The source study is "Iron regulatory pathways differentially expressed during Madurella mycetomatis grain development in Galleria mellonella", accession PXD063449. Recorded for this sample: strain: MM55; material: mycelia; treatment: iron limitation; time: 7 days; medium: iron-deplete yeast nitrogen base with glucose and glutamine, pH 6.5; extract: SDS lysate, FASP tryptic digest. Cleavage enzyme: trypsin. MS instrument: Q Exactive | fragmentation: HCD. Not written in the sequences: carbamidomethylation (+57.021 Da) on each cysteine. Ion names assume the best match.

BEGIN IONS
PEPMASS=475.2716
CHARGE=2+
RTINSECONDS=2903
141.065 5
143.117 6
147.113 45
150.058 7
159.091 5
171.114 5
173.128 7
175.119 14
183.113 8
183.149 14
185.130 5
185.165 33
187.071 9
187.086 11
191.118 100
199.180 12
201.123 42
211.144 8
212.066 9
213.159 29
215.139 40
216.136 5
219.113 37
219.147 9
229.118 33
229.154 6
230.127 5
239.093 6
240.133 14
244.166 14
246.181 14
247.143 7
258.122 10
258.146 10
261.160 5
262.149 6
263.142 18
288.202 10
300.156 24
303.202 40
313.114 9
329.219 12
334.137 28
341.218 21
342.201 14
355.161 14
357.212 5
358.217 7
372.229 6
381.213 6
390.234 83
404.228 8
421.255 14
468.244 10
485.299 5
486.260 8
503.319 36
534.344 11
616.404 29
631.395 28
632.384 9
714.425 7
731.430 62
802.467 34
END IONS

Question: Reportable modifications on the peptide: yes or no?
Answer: No modifications to list.

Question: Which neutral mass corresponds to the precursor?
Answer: The neutral mass is 948.529 Da, from (m/z − 1.00728) × 2.

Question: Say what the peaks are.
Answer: y1+ at 147.113; y2+ at 246.181; y3+ at 303.202; y4+ at 390.234; y5+ at 503.319; y6+ at 616.404; y7+ at 731.430; y8+ at 802.467; b2+ at 219.113; b3+ at 334.137; y2-NH3+ at 229.154; y7-H2O++ at 357.212; a2+ at 191.118; internal LS-CO at 173.128; internal LS-H2O at 183.113; internal AD at 187.071; internal LS at 201.123; internal DL at 229.118; internal LSG-H2O at 240.133; internal LSG at 258.146; internal ADL at 300.156; internal DLL at 342.201

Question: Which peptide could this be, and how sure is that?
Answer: FADLLSGVK
Conf.: 0.99

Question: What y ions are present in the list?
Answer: y1, y2, y3, y4, y5, y6, y7 and y8.